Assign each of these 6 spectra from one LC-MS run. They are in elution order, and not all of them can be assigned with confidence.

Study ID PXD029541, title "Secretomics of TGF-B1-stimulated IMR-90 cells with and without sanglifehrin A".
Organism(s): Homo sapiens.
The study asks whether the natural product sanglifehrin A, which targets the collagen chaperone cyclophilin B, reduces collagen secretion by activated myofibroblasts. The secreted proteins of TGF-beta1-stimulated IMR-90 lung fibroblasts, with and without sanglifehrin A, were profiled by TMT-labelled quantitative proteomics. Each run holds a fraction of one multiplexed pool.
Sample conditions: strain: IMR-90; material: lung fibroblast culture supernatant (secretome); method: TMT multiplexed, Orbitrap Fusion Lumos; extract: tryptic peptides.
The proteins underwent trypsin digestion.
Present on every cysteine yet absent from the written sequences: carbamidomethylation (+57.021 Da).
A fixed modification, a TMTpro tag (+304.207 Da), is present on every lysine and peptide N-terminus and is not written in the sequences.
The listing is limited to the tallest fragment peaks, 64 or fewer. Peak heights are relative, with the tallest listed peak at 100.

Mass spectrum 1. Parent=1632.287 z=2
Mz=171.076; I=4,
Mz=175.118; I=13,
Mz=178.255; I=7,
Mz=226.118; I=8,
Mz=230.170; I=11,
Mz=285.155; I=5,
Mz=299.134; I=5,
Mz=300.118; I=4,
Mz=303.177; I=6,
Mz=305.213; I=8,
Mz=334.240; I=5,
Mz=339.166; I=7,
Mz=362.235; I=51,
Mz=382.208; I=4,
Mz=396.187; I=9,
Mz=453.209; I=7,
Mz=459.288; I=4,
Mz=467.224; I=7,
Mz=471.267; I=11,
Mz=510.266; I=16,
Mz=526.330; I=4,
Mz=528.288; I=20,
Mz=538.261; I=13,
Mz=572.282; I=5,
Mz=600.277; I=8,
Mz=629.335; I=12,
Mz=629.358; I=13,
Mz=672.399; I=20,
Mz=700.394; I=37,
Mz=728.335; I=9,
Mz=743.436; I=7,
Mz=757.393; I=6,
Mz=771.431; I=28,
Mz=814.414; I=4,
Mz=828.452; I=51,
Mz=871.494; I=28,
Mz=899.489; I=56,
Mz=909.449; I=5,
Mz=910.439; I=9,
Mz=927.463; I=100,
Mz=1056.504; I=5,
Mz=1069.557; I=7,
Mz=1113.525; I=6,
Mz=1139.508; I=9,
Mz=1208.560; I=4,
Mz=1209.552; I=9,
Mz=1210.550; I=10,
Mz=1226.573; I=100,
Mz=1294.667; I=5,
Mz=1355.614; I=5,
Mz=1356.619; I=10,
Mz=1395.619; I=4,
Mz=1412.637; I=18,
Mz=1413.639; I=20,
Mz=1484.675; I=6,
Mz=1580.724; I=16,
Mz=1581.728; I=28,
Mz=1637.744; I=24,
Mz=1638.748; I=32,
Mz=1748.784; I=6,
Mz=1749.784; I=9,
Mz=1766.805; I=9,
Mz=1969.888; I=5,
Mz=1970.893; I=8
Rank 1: GPP(ox)GAAGAP(ox)GPQGFQGPAGEP(ox)GEP(ox)GQTGPAGAR
How sure: moderate
Peak identities: y(1) (175.118), y(3) (303.177), y(5) (471.267), y(6) (528.288), y(7) (629.335), y(8) (757.393), y(9) (814.414), y(10) (927.463), y(11) (1056.504), y(12) (1113.525), y(13) (1226.573), y(14) (1355.614), y(15) (1412.637), y(17) (1580.724), y(18) (1637.744), y(21) (1969.888), b(1) (362.235), b(2) (459.288), b(4) (629.358), b(5) (700.394), b(6) (771.431), b(7) (828.452), b(8) (899.489), b(10) (1069.557), b(12) (1294.667), y(10)-H2O (909.449), y(10)-NH3 (910.439), y(13)-H2O (1208.560), y(13)-NH3 (1209.552), y(15)-NH3 (1395.619), y(19)-NH3 (1748.784), a(1) (334.240), a(5) (672.399), a(6) (743.436), a(8) (871.494), int(P(ox)G) (171.076), int(PQ) (226.118), int(P(ox)GQ) (299.134), int(GEP(ox)) (300.118), int(PP(ox)GA) (339.166), int(P(ox)GPQ) (396.187), int(P(ox)GPQG) (453.209), int(PP(ox)GAAG) (467.224), int(P(ox)GPQGF) (600.277), tag ion (305.213), y(13)-NH3 iso1 (1210.550), y(15) iso1 (1413.639), y(17) iso1 (1581.728), y(18) iso1 (1638.748), y(19)-NH3 iso1 (1749.784), y(21) iso1 (1970.893)

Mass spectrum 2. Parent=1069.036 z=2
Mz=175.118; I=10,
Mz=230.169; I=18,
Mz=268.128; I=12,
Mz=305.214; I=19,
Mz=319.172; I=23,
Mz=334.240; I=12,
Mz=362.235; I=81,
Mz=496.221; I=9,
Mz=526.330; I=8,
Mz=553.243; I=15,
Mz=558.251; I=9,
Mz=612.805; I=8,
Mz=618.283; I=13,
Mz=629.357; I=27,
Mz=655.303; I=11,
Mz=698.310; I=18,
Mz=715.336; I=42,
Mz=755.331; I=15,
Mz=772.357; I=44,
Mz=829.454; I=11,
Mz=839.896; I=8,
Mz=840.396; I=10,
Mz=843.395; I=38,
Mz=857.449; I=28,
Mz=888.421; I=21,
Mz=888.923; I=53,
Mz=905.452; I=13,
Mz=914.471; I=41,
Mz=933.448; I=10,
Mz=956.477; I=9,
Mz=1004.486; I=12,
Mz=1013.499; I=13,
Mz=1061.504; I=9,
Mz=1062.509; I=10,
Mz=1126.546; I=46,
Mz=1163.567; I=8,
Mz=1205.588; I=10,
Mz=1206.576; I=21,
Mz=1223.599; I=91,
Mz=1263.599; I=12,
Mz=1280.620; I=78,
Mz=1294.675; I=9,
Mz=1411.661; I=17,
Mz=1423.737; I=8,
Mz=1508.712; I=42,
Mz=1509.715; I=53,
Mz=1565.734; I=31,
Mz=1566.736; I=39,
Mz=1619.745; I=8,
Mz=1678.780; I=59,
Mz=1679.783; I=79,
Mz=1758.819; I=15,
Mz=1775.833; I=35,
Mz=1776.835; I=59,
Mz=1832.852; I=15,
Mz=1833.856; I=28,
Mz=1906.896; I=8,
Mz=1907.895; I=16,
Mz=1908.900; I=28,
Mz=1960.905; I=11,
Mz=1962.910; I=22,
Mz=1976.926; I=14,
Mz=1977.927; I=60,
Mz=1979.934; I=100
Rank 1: GPP(ox)GPMGPP(ox)GLAGPP(ox)GESGR
How sure: moderate
Peak identities: y(1) (175.118), y(3) (319.172), y(6) (618.283), y(7) (715.336), y(8) (772.357), y(9) (843.395), y(10) (956.477), y(11) (1013.499), y(12) (1126.546), y(13) (1223.599), y(14) (1280.620), y(15) (1411.661), y(16) (1508.712), y(17) (1565.734), y(18) (1678.780), y(18)^2+ (839.896), y(19) (1775.833), y(19)^2+ (888.421), b(1) (362.235), b(4) (629.357), b(6) (857.449), b(7) (914.471), b(11) (1294.675), y(7)-NH3 (698.310), y(8)-NH3 (755.331), y(13)-H2O (1205.588), y(13)-NH3 (1206.576), y(14)-NH3 (1263.599), y(19)-NH3 (1758.819), a(1) (334.240), a(6) (829.454), int(PP(ox)G) (268.128), int(PP(ox)GPM) (496.221), int(PP(ox)GPMG) (553.243), tag ion (305.214), y(18)^2+ iso1 (840.396), y(16) iso1 (1509.715), y(17) iso1 (1566.736), y(18) iso1 (1679.783), y(19) iso1 (1776.835)

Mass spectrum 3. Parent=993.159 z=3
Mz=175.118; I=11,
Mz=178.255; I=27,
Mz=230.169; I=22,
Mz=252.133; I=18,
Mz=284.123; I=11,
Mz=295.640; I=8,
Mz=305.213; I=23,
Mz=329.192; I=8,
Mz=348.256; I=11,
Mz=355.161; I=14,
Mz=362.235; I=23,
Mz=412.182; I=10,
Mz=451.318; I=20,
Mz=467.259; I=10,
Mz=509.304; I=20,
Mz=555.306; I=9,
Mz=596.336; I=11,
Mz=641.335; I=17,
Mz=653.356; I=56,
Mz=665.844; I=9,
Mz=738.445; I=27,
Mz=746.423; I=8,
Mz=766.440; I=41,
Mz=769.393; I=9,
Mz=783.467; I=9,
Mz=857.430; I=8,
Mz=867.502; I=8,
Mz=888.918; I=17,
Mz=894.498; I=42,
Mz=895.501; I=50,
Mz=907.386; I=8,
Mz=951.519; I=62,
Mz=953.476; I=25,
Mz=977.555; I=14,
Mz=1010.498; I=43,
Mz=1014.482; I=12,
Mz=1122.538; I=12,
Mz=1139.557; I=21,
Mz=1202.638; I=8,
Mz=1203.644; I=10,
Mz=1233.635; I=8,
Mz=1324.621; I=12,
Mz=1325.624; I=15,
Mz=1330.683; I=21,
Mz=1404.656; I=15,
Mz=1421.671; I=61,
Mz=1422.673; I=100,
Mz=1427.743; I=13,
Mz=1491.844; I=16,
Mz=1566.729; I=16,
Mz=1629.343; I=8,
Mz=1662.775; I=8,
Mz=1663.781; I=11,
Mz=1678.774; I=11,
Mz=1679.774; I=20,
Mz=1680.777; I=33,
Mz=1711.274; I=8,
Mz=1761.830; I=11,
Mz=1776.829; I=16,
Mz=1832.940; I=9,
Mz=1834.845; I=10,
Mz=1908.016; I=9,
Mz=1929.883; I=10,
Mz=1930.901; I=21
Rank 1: GFSGLQGPPGPP(ox)GSPGEQGPSGASGPAGPR
How sure: low
Could also be: GFSGLQGPP(ox)GPPGSPGEQGPSGASGPAGPR - very low
Same sequence; the site is what is uncertain.
Peak identities, assuming the first: y(1) (175.118), y(3) (329.192), y(7) (641.335), y(9) (769.393), y(11) (953.476), y(12) (1010.498), y(15) (1324.621), y(16) (1421.671), y(19) (1678.774), y(22) (1929.883), b(1) (362.235), b(2) (509.304), b(3) (596.336), b(4) (653.356), b(5) (766.440), b(6) (894.498), b(7) (951.519), b(10) (1202.638), y(16)-NH3 (1404.656), a(5) (738.445), int(GPP) (252.133), int(PGE) (284.123), int(PP(ox)GS) (355.161), int(PGEQ) (412.182), tag ion (305.213), b(10) iso1 (1203.644), y(15) iso1 (1325.624), y(16) iso1 (1422.673), y(19) iso1 (1679.774), y(19) iso2 (1680.777), y(22) iso1 (1930.901)

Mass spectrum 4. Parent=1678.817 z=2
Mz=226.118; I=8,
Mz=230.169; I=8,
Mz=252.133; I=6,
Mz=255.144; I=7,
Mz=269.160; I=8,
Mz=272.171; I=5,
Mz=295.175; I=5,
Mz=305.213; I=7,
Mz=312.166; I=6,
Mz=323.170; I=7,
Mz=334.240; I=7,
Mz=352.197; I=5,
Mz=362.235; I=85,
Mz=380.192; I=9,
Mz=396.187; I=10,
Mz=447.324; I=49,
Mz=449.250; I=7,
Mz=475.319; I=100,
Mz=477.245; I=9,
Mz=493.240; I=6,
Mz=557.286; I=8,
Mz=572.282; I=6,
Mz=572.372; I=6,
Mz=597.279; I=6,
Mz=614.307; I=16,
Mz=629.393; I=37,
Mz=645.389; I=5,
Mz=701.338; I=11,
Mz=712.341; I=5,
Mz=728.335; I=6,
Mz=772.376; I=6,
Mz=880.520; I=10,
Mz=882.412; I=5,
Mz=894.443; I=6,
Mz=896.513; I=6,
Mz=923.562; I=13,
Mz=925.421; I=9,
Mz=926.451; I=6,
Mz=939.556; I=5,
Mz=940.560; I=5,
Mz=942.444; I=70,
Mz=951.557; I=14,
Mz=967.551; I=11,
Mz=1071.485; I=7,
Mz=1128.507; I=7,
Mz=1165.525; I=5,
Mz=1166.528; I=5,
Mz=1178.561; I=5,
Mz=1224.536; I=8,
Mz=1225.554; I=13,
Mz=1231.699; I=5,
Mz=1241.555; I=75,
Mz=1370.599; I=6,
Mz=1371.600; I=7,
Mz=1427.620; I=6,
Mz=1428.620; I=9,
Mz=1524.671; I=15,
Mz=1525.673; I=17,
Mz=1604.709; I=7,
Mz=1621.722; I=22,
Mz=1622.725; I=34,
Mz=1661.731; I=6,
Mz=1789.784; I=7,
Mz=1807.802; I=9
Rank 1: GLPGPPGAP(ox)GPQGFQGPPGEP(ox)GEP(ox)GASGPMGPR
How sure: low
Could also be: GLPGPP(ox)GAPGPQGFQGPPGEP(ox)GEP(ox)GASGPMGPR - very low
Same sequence; the site is what is uncertain.
Peak identities, assuming the first: y(2) (272.171), y(5) (557.286), y(6) (614.307), y(7) (701.338), y(8) (772.376), y(10) (942.444), y(11) (1071.485), y(12) (1128.507), y(13) (1241.555), y(14) (1370.599), y(15) (1427.620), y(16) (1524.671), y(17) (1621.722), b(1) (362.235), b(2) (475.319), b(3) (572.372), b(4) (629.393), b(7) (880.520), b(8) (951.557), y(2)-NH3 (255.144), y(3)-NH3 (312.166), y(6)-NH3 (597.279), y(10)-NH3 (925.421), y(13)-NH3 (1224.536), y(17)-NH3 (1604.709), y(18)-NH3 (1661.731), y(19)-NH3 (1789.784), a(1) (334.240), a(2) (447.324), a(8) (923.562), int(PQ) (226.118), int(PGP) (252.133), int(PPGA) (323.170), int(QGPP) (380.192), int(P(ox)GPQ) (396.187), int(PGPPGA) (477.245), int(PPGAP(ox)G) (493.240), tag ion (305.213), y(14) iso1 (1371.600), y(15) iso1 (1428.620), y(16) iso1 (1525.673), y(17) iso1 (1622.725)

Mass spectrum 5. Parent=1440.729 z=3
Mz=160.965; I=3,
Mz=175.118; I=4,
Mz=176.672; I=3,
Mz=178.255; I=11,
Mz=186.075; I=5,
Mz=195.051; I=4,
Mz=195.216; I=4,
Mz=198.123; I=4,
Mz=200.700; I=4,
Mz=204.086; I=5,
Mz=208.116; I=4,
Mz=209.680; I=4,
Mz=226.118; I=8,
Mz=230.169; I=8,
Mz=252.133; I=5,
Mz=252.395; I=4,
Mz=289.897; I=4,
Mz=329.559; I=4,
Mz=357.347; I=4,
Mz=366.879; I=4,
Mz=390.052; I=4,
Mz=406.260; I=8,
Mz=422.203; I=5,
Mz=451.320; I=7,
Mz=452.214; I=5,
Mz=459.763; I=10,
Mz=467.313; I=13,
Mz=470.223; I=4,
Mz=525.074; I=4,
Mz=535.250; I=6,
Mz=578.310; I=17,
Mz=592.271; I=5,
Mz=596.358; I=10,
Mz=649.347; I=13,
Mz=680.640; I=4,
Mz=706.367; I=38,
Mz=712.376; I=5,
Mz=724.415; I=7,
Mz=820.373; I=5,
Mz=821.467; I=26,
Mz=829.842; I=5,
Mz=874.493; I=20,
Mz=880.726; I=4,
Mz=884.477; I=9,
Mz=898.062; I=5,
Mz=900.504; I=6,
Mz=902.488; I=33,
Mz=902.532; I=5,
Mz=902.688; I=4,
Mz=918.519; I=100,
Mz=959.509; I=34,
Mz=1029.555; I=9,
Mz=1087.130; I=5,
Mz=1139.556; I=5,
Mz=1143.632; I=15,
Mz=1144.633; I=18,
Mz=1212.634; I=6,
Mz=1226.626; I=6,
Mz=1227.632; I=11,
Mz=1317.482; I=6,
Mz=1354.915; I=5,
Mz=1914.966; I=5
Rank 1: no reliable match

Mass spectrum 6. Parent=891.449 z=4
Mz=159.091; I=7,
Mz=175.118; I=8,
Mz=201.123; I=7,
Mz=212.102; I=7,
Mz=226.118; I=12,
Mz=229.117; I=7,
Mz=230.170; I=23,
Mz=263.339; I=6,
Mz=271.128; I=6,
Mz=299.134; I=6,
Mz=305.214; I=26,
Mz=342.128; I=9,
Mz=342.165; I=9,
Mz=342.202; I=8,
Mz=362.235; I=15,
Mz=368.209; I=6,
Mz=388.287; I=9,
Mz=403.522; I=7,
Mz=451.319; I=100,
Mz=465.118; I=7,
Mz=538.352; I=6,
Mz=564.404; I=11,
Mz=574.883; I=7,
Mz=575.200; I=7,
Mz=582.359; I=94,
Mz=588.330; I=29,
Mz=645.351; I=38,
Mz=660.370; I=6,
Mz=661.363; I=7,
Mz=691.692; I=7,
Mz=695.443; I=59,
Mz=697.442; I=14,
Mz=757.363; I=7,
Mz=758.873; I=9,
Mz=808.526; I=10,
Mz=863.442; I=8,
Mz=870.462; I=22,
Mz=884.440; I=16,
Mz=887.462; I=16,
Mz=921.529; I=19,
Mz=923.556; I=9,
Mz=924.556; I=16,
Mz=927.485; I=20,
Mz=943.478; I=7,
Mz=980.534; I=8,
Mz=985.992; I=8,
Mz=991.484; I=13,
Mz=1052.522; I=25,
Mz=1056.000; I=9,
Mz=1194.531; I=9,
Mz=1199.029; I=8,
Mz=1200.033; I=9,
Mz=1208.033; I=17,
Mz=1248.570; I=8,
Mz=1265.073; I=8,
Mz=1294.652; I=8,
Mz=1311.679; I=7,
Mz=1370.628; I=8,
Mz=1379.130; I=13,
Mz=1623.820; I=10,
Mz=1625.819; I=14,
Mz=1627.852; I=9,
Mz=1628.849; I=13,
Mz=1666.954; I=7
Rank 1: GPEGPQGPP(ox)GHQGPP(ox)GPDECEILDIIMK
How sure: very low
Could also be: GPEGPQGPP(ox)GHQGPPGP(ox)DECEILDIIMK - very low
Same sequence; the site is what is uncertain.
Peak identities, assuming the first: y(1) (451.319), y(2) (582.359), y(3) (695.443), y(4) (808.526), y(5) (923.556), b(1) (362.235), b(3) (588.330), b(4) (645.351), b(6) (870.462), b(7) (927.485), b(13)^2+ (758.873), b(21)-NH3^2+ (1199.029), int(LD-CO) (201.123), int(PQ) (226.118), int(LD) (229.117), int(PDE) (342.128), int(ILD) (342.202), tag ion (305.214)